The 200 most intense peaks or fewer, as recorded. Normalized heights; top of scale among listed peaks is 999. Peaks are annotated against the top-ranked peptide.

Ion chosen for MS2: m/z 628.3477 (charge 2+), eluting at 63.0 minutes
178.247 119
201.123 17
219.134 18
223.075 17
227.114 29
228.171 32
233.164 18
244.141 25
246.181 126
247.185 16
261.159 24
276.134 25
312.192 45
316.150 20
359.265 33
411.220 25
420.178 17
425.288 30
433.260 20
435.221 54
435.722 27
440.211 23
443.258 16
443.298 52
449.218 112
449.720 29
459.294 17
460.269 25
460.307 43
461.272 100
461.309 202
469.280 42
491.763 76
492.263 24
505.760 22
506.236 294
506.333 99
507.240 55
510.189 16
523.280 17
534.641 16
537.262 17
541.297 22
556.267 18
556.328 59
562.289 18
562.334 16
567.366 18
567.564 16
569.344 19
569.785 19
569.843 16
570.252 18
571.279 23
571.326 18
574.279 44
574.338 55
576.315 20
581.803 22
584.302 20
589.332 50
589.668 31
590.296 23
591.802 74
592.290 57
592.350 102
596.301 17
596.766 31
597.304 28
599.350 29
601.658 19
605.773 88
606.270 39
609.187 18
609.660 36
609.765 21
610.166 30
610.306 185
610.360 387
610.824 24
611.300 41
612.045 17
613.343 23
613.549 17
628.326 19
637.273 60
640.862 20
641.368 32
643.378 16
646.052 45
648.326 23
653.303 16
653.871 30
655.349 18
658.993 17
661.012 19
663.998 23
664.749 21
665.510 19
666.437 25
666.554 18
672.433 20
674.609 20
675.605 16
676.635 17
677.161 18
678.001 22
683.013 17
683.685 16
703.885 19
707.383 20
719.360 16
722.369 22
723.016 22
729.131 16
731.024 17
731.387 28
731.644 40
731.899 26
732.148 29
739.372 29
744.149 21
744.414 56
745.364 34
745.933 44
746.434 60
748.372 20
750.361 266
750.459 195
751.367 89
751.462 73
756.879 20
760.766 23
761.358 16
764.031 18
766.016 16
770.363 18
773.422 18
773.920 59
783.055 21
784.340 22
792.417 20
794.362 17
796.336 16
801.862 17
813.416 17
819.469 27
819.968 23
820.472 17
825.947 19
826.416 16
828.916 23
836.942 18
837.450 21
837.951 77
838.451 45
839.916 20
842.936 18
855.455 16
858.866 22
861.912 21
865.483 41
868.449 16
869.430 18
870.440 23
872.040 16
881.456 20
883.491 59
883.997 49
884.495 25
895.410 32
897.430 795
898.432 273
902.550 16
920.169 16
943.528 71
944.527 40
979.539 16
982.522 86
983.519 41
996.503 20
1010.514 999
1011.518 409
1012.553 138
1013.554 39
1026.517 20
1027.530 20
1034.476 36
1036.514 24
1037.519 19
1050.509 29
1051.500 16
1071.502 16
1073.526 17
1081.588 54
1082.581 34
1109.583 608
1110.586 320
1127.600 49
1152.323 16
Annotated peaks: 246.181 -> y2, 359.265 -> y3, 506.333 -> y4, 750.459 -> y6, 865.483 -> y7, 1012.553 -> y8, 244.141 -> b2, 506.236 -> b4, 637.273 -> b5, 750.361 -> b6, 897.430 -> b7, 449.218 -> b7^2, 1010.514 -> b8, 505.760 -> b8^2, 1109.583 -> b9, 228.171 -> y2-H2O, 576.315 -> y9-NH3^2, 227.114 -> b2-NH3, 440.211 -> b7-H2O^2, 722.369 -> a6, 869.430 -> a7, 982.522 -> a8, 1081.588 -> a9, 233.164 -> int(IF-CO), 261.159 -> int(IF), 247.185 -> y2 iso1, 449.720 -> b7^2 iso1, 507.240 -> b4 iso1, 751.367 -> b6 iso1, 751.462 -> y6 iso1, 898.432 -> b7 iso1, 983.519 -> a8 iso1, 1011.518 -> b8 iso1, 1013.554 -> y8 iso1, 1110.586 -> b9 iso1
Candidate: SRFDMIFIVK (confidence 0.99)
Modified residues: none
Elemental formula: C59H94N14O14S
Monoisotopic mass: 1254.6795 Da
Error: +1.1 ppm
Share of listed intensity explained: 51%
Cleavages seen: 8 of 9
Protein's organism: Homo sapiens
Residues whose order the peaks leave open: S1-R2

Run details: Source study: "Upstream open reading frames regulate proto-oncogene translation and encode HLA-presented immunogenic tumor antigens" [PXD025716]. This one is from Homo sapiens. Sample conditions: material: CD34-enriched hematopoietic progenitor cells from mobilized blood; clinical group: benign (no hematological malignancy); extract: HLA class I peptides (W6/32 immunoaffinity); method: nano-LC-MS/MS, Orbitrap Fusion Lumos, CID, positive. Undigested sample; no protease applied. Note that fragmentation was by CID.